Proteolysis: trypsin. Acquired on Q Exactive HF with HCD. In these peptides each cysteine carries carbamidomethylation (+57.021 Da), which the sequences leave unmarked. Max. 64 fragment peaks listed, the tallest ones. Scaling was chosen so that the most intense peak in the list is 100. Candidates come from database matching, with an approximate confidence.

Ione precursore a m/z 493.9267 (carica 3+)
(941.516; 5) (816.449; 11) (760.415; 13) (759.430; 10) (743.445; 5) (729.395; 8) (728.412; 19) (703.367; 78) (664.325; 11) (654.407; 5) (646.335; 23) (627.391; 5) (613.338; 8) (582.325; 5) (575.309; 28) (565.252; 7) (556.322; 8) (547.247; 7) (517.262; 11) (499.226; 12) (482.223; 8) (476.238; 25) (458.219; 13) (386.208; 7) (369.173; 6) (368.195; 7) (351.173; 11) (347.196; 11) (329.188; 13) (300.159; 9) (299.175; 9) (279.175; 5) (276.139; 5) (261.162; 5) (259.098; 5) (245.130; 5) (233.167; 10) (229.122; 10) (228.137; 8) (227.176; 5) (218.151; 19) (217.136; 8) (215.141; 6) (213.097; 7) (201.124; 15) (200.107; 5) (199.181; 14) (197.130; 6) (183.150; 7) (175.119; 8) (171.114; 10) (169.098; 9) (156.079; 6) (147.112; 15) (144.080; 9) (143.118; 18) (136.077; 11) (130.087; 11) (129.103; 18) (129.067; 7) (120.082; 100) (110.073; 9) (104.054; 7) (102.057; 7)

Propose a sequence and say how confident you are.
QAVSMFLGAVEEAK - very high, 99%

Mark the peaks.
{"147.112": "y1 +K", "218.151": "y2 +A", "347.196": "y3 +E", "476.238": "y4 +E", "575.309": "y5 +V", "646.335": "y6 +A", "703.367": "y7 +G", "816.449": "y8 +L", "200.107": "b2 +QA", "299.175": "b3 +V", "386.208": "b4 +S", "664.325": "b6 +MF", "129.103": "y1-H2O", "130.087": "y1-NH3", "201.124": "y2-NH3", "329.188": "y3-H2O", "458.219": "y4-H2O", "368.195": "b4-H2O", "369.173": "b4-NH3", "499.226": "b5-H2O", "129.067": "internal GA", "143.118": "internal AV-CO", "171.114": "internal AV", "228.137": "internal GAV", "229.122": "internal VE", "233.167": "internal FL-CO", "261.162": "internal FL", "300.159": "internal AVE", "102.057": "imm. E", "104.054": "imm. M", "120.082": "imm. F"}

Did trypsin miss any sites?
None.

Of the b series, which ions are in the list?
b2, b3, b4 and b6.

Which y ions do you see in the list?
y1, y2, y3, y4, y5, y6, y7 and y8.

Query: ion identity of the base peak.
The identity of the m/z 120.082 peak is imm. F: the immonium ion of phenylalanine.